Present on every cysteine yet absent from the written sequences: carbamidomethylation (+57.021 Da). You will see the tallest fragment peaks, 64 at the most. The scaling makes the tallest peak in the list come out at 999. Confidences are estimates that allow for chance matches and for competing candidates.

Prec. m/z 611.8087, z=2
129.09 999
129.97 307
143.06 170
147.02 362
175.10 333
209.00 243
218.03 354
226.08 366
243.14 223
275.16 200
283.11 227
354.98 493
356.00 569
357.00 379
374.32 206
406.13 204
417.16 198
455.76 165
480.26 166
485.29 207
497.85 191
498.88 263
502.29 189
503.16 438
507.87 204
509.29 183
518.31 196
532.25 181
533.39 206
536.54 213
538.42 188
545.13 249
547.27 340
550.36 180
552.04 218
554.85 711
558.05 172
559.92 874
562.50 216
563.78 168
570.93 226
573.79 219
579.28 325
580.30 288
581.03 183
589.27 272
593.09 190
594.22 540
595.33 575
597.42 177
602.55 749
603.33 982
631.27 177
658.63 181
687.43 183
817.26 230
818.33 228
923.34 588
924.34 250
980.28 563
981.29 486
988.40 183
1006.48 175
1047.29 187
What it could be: no reliable match

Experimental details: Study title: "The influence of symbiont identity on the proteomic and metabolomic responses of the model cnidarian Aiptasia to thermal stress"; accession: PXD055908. The sample under study is from Exaiptasia diaphana. Conditions of this sample: material: host tissue fraction (symbionts removed). Digestion of the proteins employed trypsin. MS/MS on Orbitrap Fusion Lumos, fragmentation by HCD. Fragment m/z values are accurate only to about 0.5.